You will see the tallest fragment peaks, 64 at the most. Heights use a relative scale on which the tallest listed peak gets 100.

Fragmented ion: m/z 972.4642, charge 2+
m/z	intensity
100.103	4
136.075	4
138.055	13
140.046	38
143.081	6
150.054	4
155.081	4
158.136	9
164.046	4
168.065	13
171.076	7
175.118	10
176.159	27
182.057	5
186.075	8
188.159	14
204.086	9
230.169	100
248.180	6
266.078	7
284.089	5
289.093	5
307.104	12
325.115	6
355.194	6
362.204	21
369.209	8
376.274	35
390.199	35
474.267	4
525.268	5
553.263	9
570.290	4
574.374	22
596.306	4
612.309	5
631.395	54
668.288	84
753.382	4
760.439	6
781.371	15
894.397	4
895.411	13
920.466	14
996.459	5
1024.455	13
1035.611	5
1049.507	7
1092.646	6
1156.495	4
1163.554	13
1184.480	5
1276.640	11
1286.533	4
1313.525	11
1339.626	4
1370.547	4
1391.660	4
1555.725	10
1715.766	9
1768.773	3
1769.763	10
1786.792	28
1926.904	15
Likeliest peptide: [+229.1629]-C[+57.0215]YDINEC[+57.0215]EGPTK[+229.1629] (confident)
Mods: a TMT 6/10/11-plex tag on the N-terminus, carbamidomethylation on C1, carbamidomethylation on C7 and a TMT 6/10/11-plex tag on K12; Chemical formula: C76[13C]8H132N18[15N]2O28S2; Calculated mass: 1942.9170 Da; Error: -1.6 ppm; Cleavages seen: 10 of 11; Source protein: Uncharacterized protein (NEMVEDRAFT_v1g212, A7SBZ1); Protein positions: 666-677; Measured neutral mass: 1942.914 Da; Order taken from the database: P10-T11
Assigned peaks: 136.075 (imm. Y) | 155.081 (int(GP)) | 230.169 (intact tag) | 362.204 (a1) | 376.274 (y1) | 390.199 (b1) | 553.263 (b2) | 574.374 (y3) | 631.395 (y4) | 668.288 (b3) | 753.382 (a4) | 760.439 (y5) | 781.371 (b4) | 895.411 (b5) | 920.466 (y6) | 996.459 (a6) | 1024.455 (b6) | 1049.507 (y7) | 1156.495 (a7) | 1163.554 (y8) | 1184.480 (b7) | 1276.640 (y9) | 1313.525 (b8) | 1370.547 (b9) | 1391.660 (y10)

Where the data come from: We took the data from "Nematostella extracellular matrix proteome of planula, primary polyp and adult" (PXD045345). The sample was taken from Nematostella vectensis. Sample conditions: material: decellularized mesoglea (extracellular matrix). The peptides come from proteins digested with trypsin. Instrument used: Q Exactive.